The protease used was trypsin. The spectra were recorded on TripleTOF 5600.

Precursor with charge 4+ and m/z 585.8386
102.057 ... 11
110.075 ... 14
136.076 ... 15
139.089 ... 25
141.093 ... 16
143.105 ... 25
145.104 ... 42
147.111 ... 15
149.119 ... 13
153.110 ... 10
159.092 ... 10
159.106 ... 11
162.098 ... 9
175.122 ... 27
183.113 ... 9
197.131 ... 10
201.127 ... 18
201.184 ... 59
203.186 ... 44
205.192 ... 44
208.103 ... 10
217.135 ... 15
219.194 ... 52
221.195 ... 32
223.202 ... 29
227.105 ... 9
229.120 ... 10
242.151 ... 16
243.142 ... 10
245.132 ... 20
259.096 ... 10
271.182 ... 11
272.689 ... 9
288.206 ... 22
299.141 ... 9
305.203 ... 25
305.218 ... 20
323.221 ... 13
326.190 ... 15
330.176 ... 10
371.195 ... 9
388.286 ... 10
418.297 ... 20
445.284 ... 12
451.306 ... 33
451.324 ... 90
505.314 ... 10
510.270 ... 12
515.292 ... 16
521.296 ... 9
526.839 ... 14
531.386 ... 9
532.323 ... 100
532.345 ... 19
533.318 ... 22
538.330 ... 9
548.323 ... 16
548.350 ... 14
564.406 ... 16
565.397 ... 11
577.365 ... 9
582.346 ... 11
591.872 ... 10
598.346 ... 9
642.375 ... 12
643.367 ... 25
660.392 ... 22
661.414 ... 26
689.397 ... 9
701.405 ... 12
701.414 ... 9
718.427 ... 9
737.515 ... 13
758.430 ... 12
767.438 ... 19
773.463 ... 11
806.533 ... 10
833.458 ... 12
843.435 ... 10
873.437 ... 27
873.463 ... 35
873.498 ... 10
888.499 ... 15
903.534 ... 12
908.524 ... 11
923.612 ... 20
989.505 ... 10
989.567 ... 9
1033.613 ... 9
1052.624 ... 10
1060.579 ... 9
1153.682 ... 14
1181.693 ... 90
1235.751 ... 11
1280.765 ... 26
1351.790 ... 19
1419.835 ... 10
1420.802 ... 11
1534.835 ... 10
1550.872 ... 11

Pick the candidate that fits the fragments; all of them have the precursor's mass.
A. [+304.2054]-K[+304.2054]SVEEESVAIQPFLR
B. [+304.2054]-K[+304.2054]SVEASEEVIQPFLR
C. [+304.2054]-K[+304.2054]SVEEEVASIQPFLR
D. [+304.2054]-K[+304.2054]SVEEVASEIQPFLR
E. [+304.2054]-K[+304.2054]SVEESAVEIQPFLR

D: [+304.2054]-K[+304.2054]SVEEVASEIQPFLR. The counts of b and y ions that match are 9 for A, 8 for B, 9 for C, 12 for D and 9 for E.

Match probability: 99%
Identified fragments:
ion	m/z
y1	175.122
y2	288.206
y4	532.323
y5	660.392
y6	773.463
y9	1060.579
b1	737.515
b3	923.612
b4^2	526.839
b5	1181.693
b6	1280.765
b7	1351.790
y4-NH3	515.292
y5-NH3	643.367
b2-H2O	806.533
b5-H2O^2	582.346
b8-H2O	1420.802
b9-NH3	1550.872
EIQ internal	371.195